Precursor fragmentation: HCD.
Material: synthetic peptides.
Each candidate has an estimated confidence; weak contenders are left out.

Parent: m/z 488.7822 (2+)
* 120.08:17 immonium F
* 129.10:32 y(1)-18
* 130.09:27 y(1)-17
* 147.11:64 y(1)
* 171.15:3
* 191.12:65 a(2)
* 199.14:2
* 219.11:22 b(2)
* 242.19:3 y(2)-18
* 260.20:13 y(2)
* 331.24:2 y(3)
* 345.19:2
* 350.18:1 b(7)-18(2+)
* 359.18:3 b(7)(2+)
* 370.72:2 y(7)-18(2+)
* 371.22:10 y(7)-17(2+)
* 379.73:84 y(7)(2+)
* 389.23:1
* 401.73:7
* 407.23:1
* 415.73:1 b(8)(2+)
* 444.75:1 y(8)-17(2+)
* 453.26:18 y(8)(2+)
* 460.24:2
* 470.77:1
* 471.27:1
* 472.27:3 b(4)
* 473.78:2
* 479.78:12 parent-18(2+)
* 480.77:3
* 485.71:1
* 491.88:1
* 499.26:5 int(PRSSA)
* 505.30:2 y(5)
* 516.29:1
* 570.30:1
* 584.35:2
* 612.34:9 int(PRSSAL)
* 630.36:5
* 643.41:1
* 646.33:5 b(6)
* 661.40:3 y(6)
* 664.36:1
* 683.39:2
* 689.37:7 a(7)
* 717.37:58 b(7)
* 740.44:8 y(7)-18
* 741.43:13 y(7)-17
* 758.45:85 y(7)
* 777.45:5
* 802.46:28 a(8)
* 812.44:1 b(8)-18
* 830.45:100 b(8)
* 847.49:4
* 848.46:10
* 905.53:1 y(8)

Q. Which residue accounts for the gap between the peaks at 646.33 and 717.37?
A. A difference of 71.04 is observed; it matches alanine (A), residue mass 71.04.

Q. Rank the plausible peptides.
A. AFPRSSALK [confident]

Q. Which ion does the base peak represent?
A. The ion b(8) gives the peak at m/z 830.45; it corresponds to the first 8 residues (AFPRSSAL), charge 1+.

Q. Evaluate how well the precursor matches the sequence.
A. The error is -0.3 ppm, given a calculated m/z of 488.7824.

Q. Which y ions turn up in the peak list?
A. y1, y2, y3, y5, y6, y7 and y8.